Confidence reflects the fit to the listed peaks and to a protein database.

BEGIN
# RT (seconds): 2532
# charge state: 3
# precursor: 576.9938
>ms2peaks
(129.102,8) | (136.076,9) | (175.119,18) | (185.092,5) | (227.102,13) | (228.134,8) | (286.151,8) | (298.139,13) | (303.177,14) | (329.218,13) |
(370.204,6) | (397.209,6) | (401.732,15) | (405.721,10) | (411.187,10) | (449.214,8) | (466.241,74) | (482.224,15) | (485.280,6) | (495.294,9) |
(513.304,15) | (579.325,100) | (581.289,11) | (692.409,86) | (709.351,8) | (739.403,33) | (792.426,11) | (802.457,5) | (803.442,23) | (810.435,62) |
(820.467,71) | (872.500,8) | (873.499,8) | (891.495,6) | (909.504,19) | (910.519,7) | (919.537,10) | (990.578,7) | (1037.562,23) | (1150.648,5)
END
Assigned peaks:
- 175.119: y1
- 303.177: y2
- 466.241: y3
- 579.325: y4
- 692.409: y5
- 820.467: y6
- 919.537: y7
- 990.578: y8
- 329.218: b3
- 513.304: b5
- 739.403: b7
- 370.204: b7^2+
- 810.435: b8
- 405.721: b8^2+
- 909.504: b9
- 1037.562: b10
- 1150.648: b11
- 286.151: y2-NH3
- 449.214: y3-NH3
- 803.442: y6-NH3
- 495.294: b5-H2O
- 792.426: b8-H2O
- 397.209: b8-NH3^2+
- 891.495: b9-H2O
- 185.092: internal-PS
- 227.102: internal-PE
- 228.134: internal-VQ
- 298.139: internal-PEA
- 411.187: internal-PSPE
- 482.224: internal-PSPEA
- 581.289: internal-PSPEAV
- 136.076: Y immonium
Best candidate: KTVPSPEAVQILYQR
Est. probability: 99%
Modified residues: none
Error: +1.5 ppm
Matched intensity: 92%
Cleavages seen: 10 of 14
Source protein: Uronyl 2-sulfotransferase (UST, Q9Y2C2)
Residues: 326-340
Organism: Homo sapiens
Observed mass: 1727.960 Da

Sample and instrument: The analysed material came from Homo sapiens. The proteins had been digested by trypsin. These are HCD spectra.